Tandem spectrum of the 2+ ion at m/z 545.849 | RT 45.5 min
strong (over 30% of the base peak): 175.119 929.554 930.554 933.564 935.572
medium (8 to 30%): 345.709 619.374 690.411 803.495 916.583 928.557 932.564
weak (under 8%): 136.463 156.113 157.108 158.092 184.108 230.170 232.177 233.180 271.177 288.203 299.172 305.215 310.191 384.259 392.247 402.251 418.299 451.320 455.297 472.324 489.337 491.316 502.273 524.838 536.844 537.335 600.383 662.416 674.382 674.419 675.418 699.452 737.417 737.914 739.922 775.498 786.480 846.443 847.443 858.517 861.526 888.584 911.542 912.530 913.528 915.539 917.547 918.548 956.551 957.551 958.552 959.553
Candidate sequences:
* (tmtpro)-SVQALLR [almost certain, 99%]
PTMs: a TMTpro tag on the N-terminus; Formula: C42[13C]7H88N12[15N]2O13; Calculated monoisotopic mass: 1089.6831 Da; Share of listed intensity explained: 30%; Cleavages seen: 6 of 6; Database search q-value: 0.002; Observed mass: 1089.683 Da; Order not shown by the fragments: none
Explained peaks: {"175.12": "y1", "690.41": "b4", "803.50": "b5", "916.58": "b6", "619.37": "b3", "271.18": "y2-17", "536.84": "p-18^2+", "158.09": "y1-17", "491.32": "b2", "392.25": "b1", "699.45": "y6", "384.26": "y3-17", "600.38": "y5", "775.50": "a5", "305.22": "whole tag", "472.32": "y4", "288.20": "y2", "455.30": "y4-17", "537.34": "p-17^2+", "662.42": "a4", "157.11": "y1-18", "299.17": "internal VQA", "888.58": "a6"}

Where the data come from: The sample comes from Mus musculus. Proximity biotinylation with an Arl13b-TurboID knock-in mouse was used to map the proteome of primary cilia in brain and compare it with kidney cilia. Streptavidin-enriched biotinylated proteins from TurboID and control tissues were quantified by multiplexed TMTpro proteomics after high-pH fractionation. Experimental condition: extract: streptavidin-enriched biotinylated proteins; fraction: fraction 9. Proteins were cut into peptides with trypsin. These are HCD spectra.